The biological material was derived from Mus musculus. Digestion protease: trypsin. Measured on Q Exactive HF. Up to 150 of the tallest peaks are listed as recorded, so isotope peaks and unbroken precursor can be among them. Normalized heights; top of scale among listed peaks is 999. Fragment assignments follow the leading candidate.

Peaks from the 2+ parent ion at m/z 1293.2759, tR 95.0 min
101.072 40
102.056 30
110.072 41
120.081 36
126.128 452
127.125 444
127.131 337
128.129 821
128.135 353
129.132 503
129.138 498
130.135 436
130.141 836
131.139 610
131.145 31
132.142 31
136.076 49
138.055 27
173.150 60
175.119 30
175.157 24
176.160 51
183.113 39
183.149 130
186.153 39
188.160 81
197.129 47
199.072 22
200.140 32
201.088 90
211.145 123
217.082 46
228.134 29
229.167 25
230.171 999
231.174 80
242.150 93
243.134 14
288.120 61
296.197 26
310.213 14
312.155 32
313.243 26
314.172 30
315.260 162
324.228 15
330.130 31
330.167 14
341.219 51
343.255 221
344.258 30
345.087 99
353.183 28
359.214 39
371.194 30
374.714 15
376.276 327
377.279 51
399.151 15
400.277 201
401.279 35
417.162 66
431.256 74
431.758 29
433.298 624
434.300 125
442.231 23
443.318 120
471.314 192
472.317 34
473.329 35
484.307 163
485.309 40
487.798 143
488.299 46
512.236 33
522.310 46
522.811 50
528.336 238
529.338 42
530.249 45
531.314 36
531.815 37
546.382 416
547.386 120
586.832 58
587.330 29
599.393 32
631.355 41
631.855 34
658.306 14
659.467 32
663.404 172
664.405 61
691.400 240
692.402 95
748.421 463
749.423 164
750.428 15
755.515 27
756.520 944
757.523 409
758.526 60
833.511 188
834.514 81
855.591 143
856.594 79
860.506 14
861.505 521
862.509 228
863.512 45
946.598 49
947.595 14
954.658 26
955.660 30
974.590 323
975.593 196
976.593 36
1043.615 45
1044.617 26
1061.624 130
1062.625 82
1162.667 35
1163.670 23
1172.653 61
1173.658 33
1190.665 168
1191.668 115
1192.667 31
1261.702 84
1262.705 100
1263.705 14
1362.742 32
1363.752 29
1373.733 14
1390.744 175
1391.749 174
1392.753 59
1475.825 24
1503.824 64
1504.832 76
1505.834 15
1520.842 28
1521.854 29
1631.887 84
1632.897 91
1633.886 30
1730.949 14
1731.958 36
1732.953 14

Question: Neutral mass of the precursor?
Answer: 2584.537 Da, obtained as 2 × (m/z − 1.00728).

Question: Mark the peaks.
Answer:
ion	m/z
imm. Q	101.072
imm. E	102.056
tag reporter	126.128
tag reporter	127.125
tag reporter	127.131
tag reporter	128.129
tag reporter	128.135
tag reporter	129.132
tag reporter	129.138
tag reporter	130.135
tag reporter	130.141
tag reporter	131.139
tag reporter	131.145
tag reporter isotope	132.142
imm. Y	136.076
int(PI-CO)	183.149
int(VP)	197.129
int(SE-H2O)	199.072
int(QV-CO)	200.140
int(EA)	201.088
int(PI)	211.145
int(SE)	217.082
int(QV)	228.134
whole tag	230.171
whole tag isotope	231.174
int(LQ)	242.150
int(EL)	243.134
int(SEA)	288.120
int(VVP)	296.197
int(VPI)	310.213
int(LSE-H2O)	312.155
int(AEL)	314.172
a1	315.260
int(PII)	324.228
int(EAE)	330.130
int(LSE)	330.167
int(LQV)	341.219
b1	343.255
b1 isotope	344.258
int(ELQ-H2O)	353.183
int(ELQ)	371.194
y1	376.276
y1 isotope	377.279
b2	400.277
b2 isotope	401.279
int(SEAE)	417.162
y2	433.298
y2 isotope	434.300
int(AELQ)	442.231
a3	443.318
b3	471.314
b3 isotope	472.317
b4	528.336
b4 isotope	529.338
y3	546.382
y3 isotope	547.386
y4	659.467
a5	663.404
a5 isotope	664.405
b5	691.400
b5 isotope	692.402
b6	748.421
b6 isotope	749.423
b6 2nd isotope	750.428
y5	756.520
y5 isotope	757.523
y5 2nd isotope	758.526
a7	833.511
a7 isotope	834.514
y6	855.591
y6 isotope	856.594
b7	861.505
b7 isotope	862.509
b7 2nd isotope	863.512
a8	946.598
a8 isotope	947.595
y7	954.658
y7 isotope	955.660
b8	974.590
b8 isotope	975.593
b8 2nd isotope	976.593
b9-H2O	1043.615
b9-H2O isotope	1044.617
b9	1061.624
b9 isotope	1062.625
a10	1162.667
a10 isotope	1163.670
b10-H2O	1172.653
b10-H2O isotope	1173.658
b10	1190.665
b10 isotope	1191.668
b10 2nd isotope	1192.667
b11	1261.702
b11 isotope	1262.705
b11 2nd isotope	1263.705
a12	1362.742
a12 isotope	1363.752
b12	1390.744
b12 isotope	1391.749
b12 2nd isotope	1392.753
a13	1475.825
b13	1503.824
b13 isotope	1504.832
b13 2nd isotope	1505.834
b14	1631.887
b14 isotope	1632.897
b15	1730.949

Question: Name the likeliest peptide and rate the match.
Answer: [TMT6plex]-LGAGYGLLSEAELQVVPIIGK[TMT6plex]
ID confidence: very strong, 99%